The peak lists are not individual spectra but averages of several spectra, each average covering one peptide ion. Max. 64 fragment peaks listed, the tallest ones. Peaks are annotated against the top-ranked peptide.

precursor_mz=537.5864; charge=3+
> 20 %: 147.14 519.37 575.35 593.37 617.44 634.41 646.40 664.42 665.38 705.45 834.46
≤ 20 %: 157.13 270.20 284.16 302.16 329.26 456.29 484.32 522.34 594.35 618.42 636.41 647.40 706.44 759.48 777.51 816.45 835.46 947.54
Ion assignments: 147.14 y1 +K; 519.37 y4 +WN[Deamidated]A; 634.41 y5 +D; 705.45 y6 +A; 834.46 y7 +E; 947.54 y8 +L; 522.34 b5; 593.37 b6 +A; 664.42 b7 +A; 777.51 b8 +L; 617.44 y5-NH3; 816.45 y7-H2O; 575.35 b6-H2O; 646.40 b7-H2O; 759.48 b8-H2O; 594.35 b6 isotope; 618.42 y5-NH3 isotope; 647.40 b7-H2O isotope; 665.38 b7 isotope; 706.44 y6 isotope; 835.46 y7 isotope
Best hit: HTPEGAALEADWN[Deamidated]AK
How sure: 99%
Formula: C70H103N19O25
Matched intensity: 90%
Cleavages seen: 8 of 14
Protein match: Transketolase, chloroplastic (Q7SIC9)

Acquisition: The material is from Zea mays. Fragmented using HCD. Fragment tolerance: 0.5 m/z.